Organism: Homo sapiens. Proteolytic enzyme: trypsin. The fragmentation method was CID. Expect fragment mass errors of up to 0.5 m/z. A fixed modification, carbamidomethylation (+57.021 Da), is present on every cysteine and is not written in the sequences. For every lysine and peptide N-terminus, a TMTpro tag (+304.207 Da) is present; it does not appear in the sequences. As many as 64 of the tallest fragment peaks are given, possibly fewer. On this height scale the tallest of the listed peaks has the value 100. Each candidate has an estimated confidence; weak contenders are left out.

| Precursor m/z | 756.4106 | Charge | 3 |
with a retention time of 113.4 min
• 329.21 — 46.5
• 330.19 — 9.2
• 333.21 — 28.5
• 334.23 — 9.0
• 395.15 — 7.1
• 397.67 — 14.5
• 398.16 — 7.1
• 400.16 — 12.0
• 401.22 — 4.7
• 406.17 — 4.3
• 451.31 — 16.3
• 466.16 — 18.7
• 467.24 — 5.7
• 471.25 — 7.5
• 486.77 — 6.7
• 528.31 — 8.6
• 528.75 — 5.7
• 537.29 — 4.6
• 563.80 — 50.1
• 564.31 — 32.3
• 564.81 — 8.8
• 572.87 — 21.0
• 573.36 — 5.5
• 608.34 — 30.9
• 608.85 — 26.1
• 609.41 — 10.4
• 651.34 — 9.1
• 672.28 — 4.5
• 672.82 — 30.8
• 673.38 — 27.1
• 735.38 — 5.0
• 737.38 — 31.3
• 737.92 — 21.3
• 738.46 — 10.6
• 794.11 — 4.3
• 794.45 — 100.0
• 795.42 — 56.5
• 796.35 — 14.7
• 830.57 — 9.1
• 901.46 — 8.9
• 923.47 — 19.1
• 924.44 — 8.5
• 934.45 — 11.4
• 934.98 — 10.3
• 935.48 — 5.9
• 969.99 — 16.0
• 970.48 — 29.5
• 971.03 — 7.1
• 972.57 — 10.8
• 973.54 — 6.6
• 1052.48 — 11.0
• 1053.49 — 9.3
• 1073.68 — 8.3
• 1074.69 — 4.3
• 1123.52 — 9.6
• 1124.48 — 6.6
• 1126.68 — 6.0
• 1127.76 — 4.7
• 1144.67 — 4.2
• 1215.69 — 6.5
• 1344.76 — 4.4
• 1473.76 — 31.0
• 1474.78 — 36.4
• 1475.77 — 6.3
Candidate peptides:
#1 LLEAVAATAAEEPPEAAPGR (99%)
Mods: only the fixed ones | Explained intensity: 58% | Bonds covered: 11 of 19 | Protein: SH2B adapter protein 2 (SH2B2, O14492) | Residues: 602-621 | Species: Homo sapiens | Measured neutral mass: 2266.210 Da | Order not shown by the fragments: L1-V5, P13-E15, P18-R20
Fragment ions: y3 329.21 | y4 400.16 | y5 471.25 | y8 794.45 | y8^2+ 397.67 | y9 923.47 | y10 1052.48 | y11 1123.52 | b5 830.57 | b6 901.46 | b6^2+ 451.31 | b7 972.57 | b7^2+ 486.77 | b8 1073.68 | b8^2+ 537.29 | b9 1144.67 | b9^2+ 572.87 | b10 1215.69 | b10^2+ 608.34 | b11 1344.76 | b11^2+ 672.82 | b12 1473.76 | b12^2+ 737.38 | b16^2+ 934.45 | b17^2+ 970.48 | b9-18 1126.68 | y8 13C 795.42 | y9 13C 924.44 | b7 13C 973.54 | y10 13C 1053.49 | b8 13C 1074.69 | y11 13C 1124.48 | b9-18 13C 1127.76